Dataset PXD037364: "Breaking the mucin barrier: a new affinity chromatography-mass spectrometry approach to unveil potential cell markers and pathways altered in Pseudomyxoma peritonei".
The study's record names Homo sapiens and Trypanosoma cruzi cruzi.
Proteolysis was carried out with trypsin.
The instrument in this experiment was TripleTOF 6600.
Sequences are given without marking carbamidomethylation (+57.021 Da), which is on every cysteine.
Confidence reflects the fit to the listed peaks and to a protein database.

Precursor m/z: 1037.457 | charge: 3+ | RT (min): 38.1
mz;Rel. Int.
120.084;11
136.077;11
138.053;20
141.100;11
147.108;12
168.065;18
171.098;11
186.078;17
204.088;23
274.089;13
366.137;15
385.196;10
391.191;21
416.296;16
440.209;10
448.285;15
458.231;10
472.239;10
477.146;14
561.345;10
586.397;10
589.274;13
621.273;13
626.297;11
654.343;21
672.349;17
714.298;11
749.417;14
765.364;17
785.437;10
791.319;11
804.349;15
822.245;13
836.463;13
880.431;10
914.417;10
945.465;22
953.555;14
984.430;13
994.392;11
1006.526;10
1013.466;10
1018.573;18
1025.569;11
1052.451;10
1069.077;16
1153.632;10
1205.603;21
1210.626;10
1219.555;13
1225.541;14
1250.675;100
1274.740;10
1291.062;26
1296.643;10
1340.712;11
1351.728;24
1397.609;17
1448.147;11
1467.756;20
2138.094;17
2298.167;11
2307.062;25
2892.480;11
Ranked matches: {"TNTNVNCPIECFMPLDVQADREDSRE": "90%"}
Elemental formula: C126H200N38O48S3
Intensity explained: 16%
Bonds covered: 7 of 25
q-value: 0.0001
Precursor neutral mass: 3109.349 Da
Order not fixed by the main ion series: T1-N2, N4-V5, N6-C7, P8-E10, C11-M13, P14-D23, S24-E26
Peak identities: 391.191 y3 +SRE | 765.364 y13^2 | 984.430 y16^2 +CFM | 2307.062 y19 +PIE | 1291.062 y21^2 +NC | 1397.609 y23^2 +NV | 1448.147 y24^2 +T | 1225.541 y20-NH3^2 | 626.297 b6-H2O